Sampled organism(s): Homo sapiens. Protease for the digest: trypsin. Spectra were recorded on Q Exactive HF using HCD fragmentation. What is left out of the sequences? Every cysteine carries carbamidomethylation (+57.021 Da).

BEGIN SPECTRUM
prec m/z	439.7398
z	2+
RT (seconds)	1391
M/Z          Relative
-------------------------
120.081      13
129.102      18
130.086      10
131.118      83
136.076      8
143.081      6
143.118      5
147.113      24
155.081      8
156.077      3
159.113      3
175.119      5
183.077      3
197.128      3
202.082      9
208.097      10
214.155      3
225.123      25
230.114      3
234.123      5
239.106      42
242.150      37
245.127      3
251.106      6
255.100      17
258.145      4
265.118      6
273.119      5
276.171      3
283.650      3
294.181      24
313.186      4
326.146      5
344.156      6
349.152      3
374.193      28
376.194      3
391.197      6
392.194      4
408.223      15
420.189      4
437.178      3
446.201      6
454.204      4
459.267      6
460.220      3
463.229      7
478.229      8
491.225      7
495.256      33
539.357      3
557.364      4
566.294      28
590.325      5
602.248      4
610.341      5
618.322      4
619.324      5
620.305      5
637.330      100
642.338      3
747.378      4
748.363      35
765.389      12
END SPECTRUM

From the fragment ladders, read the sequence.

The neutral mass calculated from the precursor m/z 439.7398 and charge 2+ is 877.465 Da.

Starting from water plus a proton (19.018), the y series reads from the C-terminus:
y1 147.113: +128.095 = K
y2 294.181: +147.068 = F
y3 408.223: +114.042 = N
y4 495.256: +87.033 = S
y5 566.294: +71.038 = A
y6 637.330: +71.036 = A
y7 765.389: +128.059 = Q
Going from the last y ion to the whole peptide (MH+): 113.08 = L/I

b ions in order from the N-terminus, measured from a proton (1.007):
b2 242.150: +241.143 = possibly L/I + Q (order not shown)
b3 313.186: +71.036 = A

So the match is LQAASNFK, and its mass works out to 877.466 Da. Caveat: nothing in these steps tells L from I.

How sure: high
Annotation:
immonium F 120.081
y(1)-H2O 129.102
y(1)-NH3 130.086
int. AA 143.081
y(1) 147.113
int. SN 202.082
a(2) 214.155
b(2)-NH3 225.123
int. AAS 230.114
b(2) 242.150
int. ASN 273.119
y(2)-H2O 276.171
y(5)(2+) 283.650
y(2) 294.181
b(3) 313.186
int. AASN 344.156
int. SNF 349.152
y(7)-H2O(2+) 374.193
y(3)-NH3 391.197
y(3) 408.223
int. ASNF 420.189
y(4)-NH3 478.229
y(4) 495.256
y(5) 566.294
y(6)-H2O 619.324
y(6)-NH3 620.305
y(6) 637.330
y(7)-H2O 747.378
y(7)-NH3 748.363
y(7) 765.389